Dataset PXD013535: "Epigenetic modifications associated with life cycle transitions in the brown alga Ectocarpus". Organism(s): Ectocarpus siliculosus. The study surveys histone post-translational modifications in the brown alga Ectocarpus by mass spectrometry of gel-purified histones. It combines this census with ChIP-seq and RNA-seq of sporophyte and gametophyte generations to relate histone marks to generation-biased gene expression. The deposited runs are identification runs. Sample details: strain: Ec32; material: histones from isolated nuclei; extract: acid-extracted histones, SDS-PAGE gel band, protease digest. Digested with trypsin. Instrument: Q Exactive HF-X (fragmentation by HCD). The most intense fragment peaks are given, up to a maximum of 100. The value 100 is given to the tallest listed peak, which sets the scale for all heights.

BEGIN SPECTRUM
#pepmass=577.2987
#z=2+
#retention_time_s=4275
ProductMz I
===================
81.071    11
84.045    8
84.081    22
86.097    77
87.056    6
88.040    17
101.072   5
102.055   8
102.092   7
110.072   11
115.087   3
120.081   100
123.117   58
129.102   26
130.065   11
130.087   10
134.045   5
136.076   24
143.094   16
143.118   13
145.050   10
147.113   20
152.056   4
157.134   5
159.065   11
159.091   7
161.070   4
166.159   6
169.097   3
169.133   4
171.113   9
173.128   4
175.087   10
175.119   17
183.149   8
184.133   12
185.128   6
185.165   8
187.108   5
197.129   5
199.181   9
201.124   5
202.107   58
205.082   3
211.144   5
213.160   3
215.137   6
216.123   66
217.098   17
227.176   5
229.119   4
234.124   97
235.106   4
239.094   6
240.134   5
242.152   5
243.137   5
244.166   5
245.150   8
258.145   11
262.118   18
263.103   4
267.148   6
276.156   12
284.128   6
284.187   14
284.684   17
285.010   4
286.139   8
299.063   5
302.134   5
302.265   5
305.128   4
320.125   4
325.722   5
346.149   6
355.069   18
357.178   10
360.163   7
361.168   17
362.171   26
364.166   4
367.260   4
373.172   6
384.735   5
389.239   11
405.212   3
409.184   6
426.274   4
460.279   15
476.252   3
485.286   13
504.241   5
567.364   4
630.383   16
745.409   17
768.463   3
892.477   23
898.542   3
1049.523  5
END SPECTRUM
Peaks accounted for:
m/z 147.113: y1 +K
m/z 276.156: y2 +E
m/z 389.239: y3 +I
m/z 460.279: y4 +A
m/z 630.383: y6 +GI
m/z 745.409: y7 +D
m/z 892.477: y8 +F
m/z 262.118: b2 +NF
m/z 409.184: b3 +F
m/z 129.102: y1-H2O
m/z 130.087: y1-NH3
m/z 258.145: y2-H2O
m/z 87.056: a1
m/z 234.124: a2
m/z 242.152: internal GIA
m/z 286.139: internal DGI
m/z 320.125: internal FDG
m/z 357.178: internal DGIA
m/z 84.045: Imm-E-H2O
m/z 84.081: Imm-K-NH3
m/z 86.097: Imm-L/I
m/z 88.040: Imm-D
m/z 102.055: Imm-E
m/z 120.081: Imm-F
Ranked matches:
  NFFDGIAIEK - 99%
PTMs: none | Chemical formula: C54H80N12O16 | Calculated mass: 1152.5815 Da | Precursor error: +1.1 ppm | Matched intensity: 43% | Protein: RRM domain-containing protein (Esi_0003_0226, D7FW49) | Precursor neutral mass: 1152.583 Da | Residues the ladder does not order: N1-F2, G5-I6